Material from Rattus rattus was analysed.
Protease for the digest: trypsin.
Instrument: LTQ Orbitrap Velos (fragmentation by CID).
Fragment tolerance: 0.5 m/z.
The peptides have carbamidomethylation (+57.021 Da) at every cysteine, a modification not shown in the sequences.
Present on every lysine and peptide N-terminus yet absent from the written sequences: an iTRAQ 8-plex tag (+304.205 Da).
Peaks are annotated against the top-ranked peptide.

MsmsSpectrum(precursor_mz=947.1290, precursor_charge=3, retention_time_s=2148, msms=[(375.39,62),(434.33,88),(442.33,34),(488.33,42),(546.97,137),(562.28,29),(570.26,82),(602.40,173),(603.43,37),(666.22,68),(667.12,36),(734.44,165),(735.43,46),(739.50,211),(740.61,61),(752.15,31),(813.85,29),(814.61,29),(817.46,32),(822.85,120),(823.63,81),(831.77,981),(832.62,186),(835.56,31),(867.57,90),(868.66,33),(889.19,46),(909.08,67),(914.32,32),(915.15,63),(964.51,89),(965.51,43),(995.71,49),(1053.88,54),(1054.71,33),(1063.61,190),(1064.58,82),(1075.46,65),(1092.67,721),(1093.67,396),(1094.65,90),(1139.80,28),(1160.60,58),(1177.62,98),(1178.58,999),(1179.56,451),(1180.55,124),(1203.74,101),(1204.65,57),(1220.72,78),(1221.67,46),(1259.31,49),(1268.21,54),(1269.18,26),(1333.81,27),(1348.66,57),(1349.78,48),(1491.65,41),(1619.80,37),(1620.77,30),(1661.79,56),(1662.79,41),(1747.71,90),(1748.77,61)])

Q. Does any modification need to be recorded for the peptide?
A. No, none to report.

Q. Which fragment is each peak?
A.
375.39,y3
488.33,y4
602.40,y5
739.50,y6
867.57,y7
995.71,y8
1092.67,y9
546.97,y9(2+)
1220.72,y10
1348.66,y11
1661.79,y14
831.77,y14(2+)
889.19,y15(2+)
1053.88,y18(2+)
1139.80,y20(2+)
434.33,b1
562.28,b3
734.44,b5
835.56,b6
964.51,b7
1063.61,b8
1178.58,b9
1491.65,b12
1619.80,b13
817.46,b6-H2O
1160.60,b9-H2O
1203.74,y22(2+) or y10-NH3
603.43,y5+i
735.43,b5+i
740.61,y6+i
868.66,y7+i
965.51,b7+i
1064.58,b8+i
1093.67,y9+i
1179.56,b9+i
1221.67,y10+i
1349.78,y11+i
1620.77,b13+i
1662.79,y14+i

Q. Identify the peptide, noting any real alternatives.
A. EGAGDTEVDPSEQQPQQHNLSLR
Certainty: 99%
Other candidates: none close

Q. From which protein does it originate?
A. Death-inducer obliterator 1 (Dido1, A0A8I5ZXE0, Rattus norvegicus), residues 38 to 60 (shared; other genes: 1).